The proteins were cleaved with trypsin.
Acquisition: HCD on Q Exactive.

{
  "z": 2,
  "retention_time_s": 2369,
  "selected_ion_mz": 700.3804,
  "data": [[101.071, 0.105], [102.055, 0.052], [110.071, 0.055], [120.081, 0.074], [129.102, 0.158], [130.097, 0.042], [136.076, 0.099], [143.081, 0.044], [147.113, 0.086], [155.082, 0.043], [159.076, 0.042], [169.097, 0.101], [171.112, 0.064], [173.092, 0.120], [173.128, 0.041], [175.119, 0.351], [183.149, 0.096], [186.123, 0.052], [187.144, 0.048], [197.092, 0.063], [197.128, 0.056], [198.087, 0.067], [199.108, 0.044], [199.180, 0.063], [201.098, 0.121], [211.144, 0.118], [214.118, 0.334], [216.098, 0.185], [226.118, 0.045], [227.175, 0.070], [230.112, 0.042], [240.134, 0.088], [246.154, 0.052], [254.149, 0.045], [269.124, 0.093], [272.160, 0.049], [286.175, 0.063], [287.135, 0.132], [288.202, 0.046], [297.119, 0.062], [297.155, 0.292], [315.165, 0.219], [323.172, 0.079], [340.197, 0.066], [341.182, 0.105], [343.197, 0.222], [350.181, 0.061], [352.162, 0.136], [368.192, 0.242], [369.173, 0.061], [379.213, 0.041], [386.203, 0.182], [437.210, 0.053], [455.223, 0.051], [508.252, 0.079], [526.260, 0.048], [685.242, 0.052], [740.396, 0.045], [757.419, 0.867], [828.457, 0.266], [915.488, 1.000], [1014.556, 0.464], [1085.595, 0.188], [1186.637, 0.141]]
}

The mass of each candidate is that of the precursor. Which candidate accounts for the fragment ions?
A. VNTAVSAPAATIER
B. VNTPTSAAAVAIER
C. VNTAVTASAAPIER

The answer is A.

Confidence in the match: firm
Assigned peaks: immonium E (102.055), int. AA (143.081), int. TA-H2O (155.082), int. SA (159.076), int. AP (169.097), int. AV (171.112), int. TA (173.092), y1 (175.119), a2 (186.123), b2-NH3 (197.092), int. NT-H2O (198.087), b2 (214.118), int. NT (216.098), int. APA (240.134), int. TAV-H2O (254.149), int. TAV (272.160), int. ATI (286.175), y2-NH3 (287.135), b3-H2O (297.155), b3 (315.165), int. PAAT (341.182), b4-H2O (368.192), b4-NH3 (369.173), y7²⁺ (379.213), b4 (386.203), b8 (740.396), y7 (757.419), y8 (828.457), y9 (915.488), y10 (1014.556), y11 (1085.595), y12 (1186.637)